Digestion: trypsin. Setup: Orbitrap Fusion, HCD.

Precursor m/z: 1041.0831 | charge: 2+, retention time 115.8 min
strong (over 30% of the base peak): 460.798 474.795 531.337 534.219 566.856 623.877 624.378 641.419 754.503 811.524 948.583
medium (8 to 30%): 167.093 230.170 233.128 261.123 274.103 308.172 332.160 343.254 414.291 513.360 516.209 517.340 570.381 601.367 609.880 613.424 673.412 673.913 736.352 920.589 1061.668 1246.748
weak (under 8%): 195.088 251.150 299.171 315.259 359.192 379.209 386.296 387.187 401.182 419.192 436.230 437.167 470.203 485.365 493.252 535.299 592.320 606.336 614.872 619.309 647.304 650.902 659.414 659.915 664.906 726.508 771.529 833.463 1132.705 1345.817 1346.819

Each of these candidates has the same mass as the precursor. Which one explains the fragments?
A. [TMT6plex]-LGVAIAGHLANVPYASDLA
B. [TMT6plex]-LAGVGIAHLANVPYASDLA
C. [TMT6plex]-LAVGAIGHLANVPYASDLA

Choose C, [TMT6plex]-LAVGAIGHLANVPYASDLA. Looking at matched b and y ions, we get 14 for A, 14 for B and 17 for C.

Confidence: 99%
Labelled peaks: 167.093 = internal GH-CO, 195.088 = internal GH, 230.170 = cleaved tag, 233.128 = internal PY-CO, 251.150 = internal HL, 261.123 = internal PY, 274.103 = internal ASD, 299.171 = internal LAN, 308.172 = internal IGH, 315.259 = a1, 332.160 = internal PYA, 343.254 = b1, 379.209 = internal AIGH, 386.296 = a2, 387.187 = y4-H2O, 414.291 = b2, 419.192 = internal PYAS, 436.230 = internal HLAN, 437.167 = internal YASD, 485.365 = a3, 513.360 = b3, 531.337 = b9^2+, 534.219 = internal PYASD, 566.856 = b10^2+, 570.381 = b4, 613.424 = a5, 614.872 = b11-H2O^2+, 623.877 = b11^2+, 624.378 = b11^2+ 13C, 641.419 = b5, 647.304 = internal PYASDL, 673.412 = b12^2+, 673.913 = b12^2+ 13C, 726.508 = a6, 736.352 = y7, 754.503 = b6, 811.524 = b7, 920.589 = a8, 948.583 = b8, 1061.668 = b9, 1132.705 = b10, 1246.748 = b11, 1345.817 = b12, 1346.819 = b12 13C